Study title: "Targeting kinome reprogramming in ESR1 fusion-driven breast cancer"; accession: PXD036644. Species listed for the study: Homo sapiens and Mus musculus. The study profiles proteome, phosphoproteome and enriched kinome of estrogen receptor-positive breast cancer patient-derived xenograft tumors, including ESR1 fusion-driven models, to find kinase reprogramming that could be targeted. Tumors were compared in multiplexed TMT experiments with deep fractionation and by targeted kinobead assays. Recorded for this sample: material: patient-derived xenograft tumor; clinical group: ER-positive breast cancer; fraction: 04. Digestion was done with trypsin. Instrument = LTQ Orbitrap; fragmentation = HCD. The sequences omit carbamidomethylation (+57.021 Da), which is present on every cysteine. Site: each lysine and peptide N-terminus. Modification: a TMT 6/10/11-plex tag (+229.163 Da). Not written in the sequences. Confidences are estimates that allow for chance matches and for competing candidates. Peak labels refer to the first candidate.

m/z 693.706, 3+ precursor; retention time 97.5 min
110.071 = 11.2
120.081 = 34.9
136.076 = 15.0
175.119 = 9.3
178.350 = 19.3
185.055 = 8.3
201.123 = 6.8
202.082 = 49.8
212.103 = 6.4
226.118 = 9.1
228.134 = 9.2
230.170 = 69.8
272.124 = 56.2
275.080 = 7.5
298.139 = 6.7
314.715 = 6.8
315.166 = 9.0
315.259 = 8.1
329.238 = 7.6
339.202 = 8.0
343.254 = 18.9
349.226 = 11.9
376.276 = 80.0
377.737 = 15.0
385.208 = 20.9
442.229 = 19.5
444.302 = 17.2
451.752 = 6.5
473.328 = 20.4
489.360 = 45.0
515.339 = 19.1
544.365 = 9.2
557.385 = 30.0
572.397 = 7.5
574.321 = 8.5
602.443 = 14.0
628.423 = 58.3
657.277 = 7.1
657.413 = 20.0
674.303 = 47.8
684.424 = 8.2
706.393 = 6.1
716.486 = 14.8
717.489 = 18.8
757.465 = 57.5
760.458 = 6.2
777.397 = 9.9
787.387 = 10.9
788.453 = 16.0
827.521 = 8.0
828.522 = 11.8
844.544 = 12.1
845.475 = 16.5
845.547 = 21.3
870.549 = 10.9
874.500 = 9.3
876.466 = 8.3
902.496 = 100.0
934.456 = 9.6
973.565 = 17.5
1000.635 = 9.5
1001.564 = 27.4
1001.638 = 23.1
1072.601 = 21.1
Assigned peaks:
175.12 y1
674.30 y5
787.39 y6
934.46 y7
329.24 b1
515.34 b3
628.42 b4
757.47 b5
870.55 b6
657.28 y5-NH3
339.20 LPQ internal
120.08 imm. F
230.17 whole tag
Call: VSVLELSSTFLPQCNR (99%)
Calculated monoisotopic mass: 2078.1033 Da | Intensity explained: 27% | Bonds covered: 9 of 15 | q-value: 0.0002 | Observed mass: 2078.096 Da | Order not shown by the fragments: S2-V3, S7-T9, P12-N15